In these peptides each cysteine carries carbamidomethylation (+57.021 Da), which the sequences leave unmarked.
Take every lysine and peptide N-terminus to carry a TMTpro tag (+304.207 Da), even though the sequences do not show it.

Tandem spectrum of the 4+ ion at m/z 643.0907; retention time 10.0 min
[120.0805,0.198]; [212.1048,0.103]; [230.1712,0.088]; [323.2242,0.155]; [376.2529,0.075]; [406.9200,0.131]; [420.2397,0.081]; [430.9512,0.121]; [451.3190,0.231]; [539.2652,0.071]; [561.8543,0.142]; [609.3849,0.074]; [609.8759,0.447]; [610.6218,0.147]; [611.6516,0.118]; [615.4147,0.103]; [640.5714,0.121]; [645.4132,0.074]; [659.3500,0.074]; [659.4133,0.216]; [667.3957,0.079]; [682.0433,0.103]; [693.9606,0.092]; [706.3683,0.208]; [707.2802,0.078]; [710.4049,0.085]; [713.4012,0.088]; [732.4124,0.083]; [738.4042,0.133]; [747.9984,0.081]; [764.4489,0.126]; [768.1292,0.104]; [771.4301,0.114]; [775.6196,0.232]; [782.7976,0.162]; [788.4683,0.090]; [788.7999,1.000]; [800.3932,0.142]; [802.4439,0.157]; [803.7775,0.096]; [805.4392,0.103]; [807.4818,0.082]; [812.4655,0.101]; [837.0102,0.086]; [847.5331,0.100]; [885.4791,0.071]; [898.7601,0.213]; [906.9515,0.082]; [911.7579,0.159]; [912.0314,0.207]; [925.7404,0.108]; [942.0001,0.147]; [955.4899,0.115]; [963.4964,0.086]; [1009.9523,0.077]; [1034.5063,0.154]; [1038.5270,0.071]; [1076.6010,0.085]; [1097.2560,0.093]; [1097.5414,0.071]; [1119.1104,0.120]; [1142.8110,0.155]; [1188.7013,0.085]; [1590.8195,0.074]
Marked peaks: 451.3190 (y1); 807.4818 (y4); 732.4124 (y11^2+); 420.2397 (b1); 706.3683 (b4); 805.4392 (b5); 120.0805 (imm. F)
Best match: DATNVGDEGGFAPNILENK
Conf.: probable
PTMs: only the fixed ones | Calculated monoisotopic mass: 2568.3317 Da | Precursor mass error: +0.8 ppm | Matched intensity: 11% | Cleavages seen: 6 of 18 | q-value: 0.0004 | Protein's organism: Homo sapiens | Measured neutral mass: 2568.334 Da | Stretches of unproven order: A2-N4, G6-E8, G9-I15, L16-N18

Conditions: Origin (species): Homo sapiens. The digest was prepared with trypsin. Fragmentation by HCD; spectra measured on Orbitrap Astral.